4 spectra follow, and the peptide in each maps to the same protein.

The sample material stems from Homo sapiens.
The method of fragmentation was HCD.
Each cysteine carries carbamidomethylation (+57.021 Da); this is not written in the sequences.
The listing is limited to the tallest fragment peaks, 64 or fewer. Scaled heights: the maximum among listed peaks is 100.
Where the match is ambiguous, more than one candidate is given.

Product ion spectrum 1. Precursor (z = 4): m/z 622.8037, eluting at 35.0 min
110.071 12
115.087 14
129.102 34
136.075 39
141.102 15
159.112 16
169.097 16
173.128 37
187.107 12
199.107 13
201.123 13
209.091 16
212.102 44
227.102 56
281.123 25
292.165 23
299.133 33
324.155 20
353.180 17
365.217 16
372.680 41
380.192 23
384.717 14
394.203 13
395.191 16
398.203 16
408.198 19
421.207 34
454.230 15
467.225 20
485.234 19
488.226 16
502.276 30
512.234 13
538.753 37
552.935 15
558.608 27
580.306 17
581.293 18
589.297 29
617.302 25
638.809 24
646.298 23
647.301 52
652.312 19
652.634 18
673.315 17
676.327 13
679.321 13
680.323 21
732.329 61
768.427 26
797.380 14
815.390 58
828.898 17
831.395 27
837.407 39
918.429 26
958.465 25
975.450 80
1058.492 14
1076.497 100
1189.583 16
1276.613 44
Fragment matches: 365.22 = y3; 502.28 = y4; 617.30 = y5; 732.33 = y6; 831.40 = y7; 918.43 = y8; 975.45 = y9; 488.23 = y9++; 1076.50 = y10; 538.75 = y10++; 1189.58 = y11; 1276.61 = y12; 638.81 = y12++; 837.41 = y16++; 558.61 = y16+++; 292.17 = b2; 421.21 = b3; 647.30 = b5; 324.16 = b5++; 372.68 = b6++; 815.39 = b7; 408.20 = b7++; 129.10 = y1-H2O; 201.12 = y2-NH3; 1058.49 = y10-H2O; 828.90 = y16-NH3++; 797.38 = b7-H2O; 141.10 = internal PA-CO; 159.11 = internal SV-CO; 169.10 = internal PA; 187.11 = internal SV; 199.11 = internal EP-CO; 209.09 = internal EP-H2O; 212.10 = internal PN; 227.10 = internal EP; 281.12 = internal PNS-H2O; 299.13 = internal PNS; 380.19 = internal PAPN; 395.19 = internal PEPA; 398.20 = internal PNSV; 467.23 = internal PAPNS; 485.23 = internal PNSVS; 110.07 = Imm-H; 136.08 = Imm-Y
Likeliest peptide: YKEPEPAPNSVSITGSVDDHFAK - 99%

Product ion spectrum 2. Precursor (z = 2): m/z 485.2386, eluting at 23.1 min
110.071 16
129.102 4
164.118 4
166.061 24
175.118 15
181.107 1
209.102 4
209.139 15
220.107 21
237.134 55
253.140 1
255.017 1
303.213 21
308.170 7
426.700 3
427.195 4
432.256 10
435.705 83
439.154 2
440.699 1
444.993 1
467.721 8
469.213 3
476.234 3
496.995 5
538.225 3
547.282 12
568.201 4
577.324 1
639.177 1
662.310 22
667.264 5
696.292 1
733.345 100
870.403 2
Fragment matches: 175.12 = y1; 303.21 = y2; 432.26 = y3; 547.28 = y4; 662.31 = y5; 733.35 = y6; 870.40 = y7; 435.71 = y7++; 237.13 = b2; 308.17 = b3; 538.23 = b5; 667.26 = b6; 426.70 = y7-H2O++; 427.20 = y7-NH3++; 209.14 = a2; 476.23 = parent-H2O++; 181.11 = internal HA-CO; 209.10 = internal HA; 439.15 = internal HADD; 110.07 = Imm-H
Likeliest peptide: VHADDEKR - 99%

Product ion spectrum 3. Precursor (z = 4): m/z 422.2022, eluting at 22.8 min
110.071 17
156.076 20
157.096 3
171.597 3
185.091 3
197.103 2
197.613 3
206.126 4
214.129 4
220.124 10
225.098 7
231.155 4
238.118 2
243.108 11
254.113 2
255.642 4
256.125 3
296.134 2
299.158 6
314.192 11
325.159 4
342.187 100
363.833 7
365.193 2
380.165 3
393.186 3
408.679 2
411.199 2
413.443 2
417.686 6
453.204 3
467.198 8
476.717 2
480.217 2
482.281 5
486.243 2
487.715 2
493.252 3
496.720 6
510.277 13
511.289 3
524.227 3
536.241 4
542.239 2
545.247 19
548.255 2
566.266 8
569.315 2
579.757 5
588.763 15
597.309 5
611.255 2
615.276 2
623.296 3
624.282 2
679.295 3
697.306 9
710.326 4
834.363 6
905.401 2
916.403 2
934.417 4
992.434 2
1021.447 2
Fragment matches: 156.08 = y1; 243.11 = y2; 380.17 = y3; 467.20 = y4; 566.27 = y5; 697.31 = y6; 834.36 = y7; 417.69 = y7++; 905.40 = y8; 453.20 = y8++; 992.43 = y9; 496.72 = y9++; 545.25 = y10++; 363.83 = y10+++; 588.76 = y11++; 624.28 = y12++; 214.13 = b2; 342.19 = b3; 171.60 = b3++; 220.12 = b4++; 510.28 = b5; 255.64 = b5++; 597.31 = b6; 299.16 = b6++; 225.10 = y2-H2O; 548.26 = y5-H2O; 679.30 = y6-H2O; 408.68 = y7-H2O++; 487.72 = y9-H2O++; 536.24 = y10-H2O++; 579.76 = y11-H2O++; 615.28 = y12-H2O++; 197.10 = b2-NH3; 325.16 = b3-NH3; 493.25 = b5-NH3; 486.24 = b10-H2O++; 314.19 = a3; 482.28 = a5; 569.32 = a6; 157.10 = internal SP-CO; 185.09 = internal SP; 296.13 = internal SAH; 393.19 = internal PSAH; 411.20 = internal VSHS; 524.23 = internal PSAHM; 623.30 = internal PSAHMV; 110.07 = Imm-H
Likeliest peptide: RGQPASPSAHMVSHSH - 99%

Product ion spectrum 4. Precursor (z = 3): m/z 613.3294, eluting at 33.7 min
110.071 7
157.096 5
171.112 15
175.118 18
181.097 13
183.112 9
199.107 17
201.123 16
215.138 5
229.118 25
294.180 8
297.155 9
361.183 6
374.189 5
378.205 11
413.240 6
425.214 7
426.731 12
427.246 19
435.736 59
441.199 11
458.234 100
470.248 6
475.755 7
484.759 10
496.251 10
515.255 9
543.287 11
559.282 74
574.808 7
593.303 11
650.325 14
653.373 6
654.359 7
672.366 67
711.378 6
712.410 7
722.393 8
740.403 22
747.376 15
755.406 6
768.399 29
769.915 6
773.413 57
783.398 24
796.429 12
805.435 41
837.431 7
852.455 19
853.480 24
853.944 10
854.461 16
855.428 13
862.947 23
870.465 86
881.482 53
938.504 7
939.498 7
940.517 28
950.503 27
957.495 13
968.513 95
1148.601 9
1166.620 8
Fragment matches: 175.12 = y1; 361.18 = y3; 181.10 = y3++; 458.23 = y4; 559.28 = y5; 672.37 = y6; 773.41 = y7; 870.47 = y8; 435.74 = y8++; 957.50 = y9; 769.92 = y15++; 805.44 = y16++; 862.95 = y17++; 229.12 = b2; 543.29 = b5; 711.38 = b7; 768.40 = b8; 881.48 = b9; 968.51 = b10; 484.76 = b10++; 1166.62 = b12; 654.36 = y6-H2O; 755.41 = y7-H2O; 378.21 = y7-H2O++; 852.46 = y8-H2O; 426.73 = y8-H2O++; 470.25 = y9-H2O++; 796.43 = y16-H2O++; 853.94 = y17-H2O++; 950.50 = b10-H2O; 475.76 = b10-H2O++; 1148.60 = b12-H2O; 574.81 = b12-H2O++; 201.12 = a2; 740.40 = a8; 940.52 = a10; 171.11 = internal GL; 199.11 = internal PT; 215.14 = internal TL; 413.24 = internal PTLT
Likeliest peptide: LDASRPAGLSPTLTPGER - 99%

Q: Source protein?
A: Transcription cofactor vestigial-like protein 4 (VGLL4, Q14135).

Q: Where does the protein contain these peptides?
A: VHADDEKR (15-22), LDASRPAGLSPTLTPGER (140-157), YKEPEPAPNSVSITGSVDDHFAK (221-243), RGQPASPSAHMVSHSH (269-284).

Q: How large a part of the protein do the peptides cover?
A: 65 of the 290 residues, or 22%.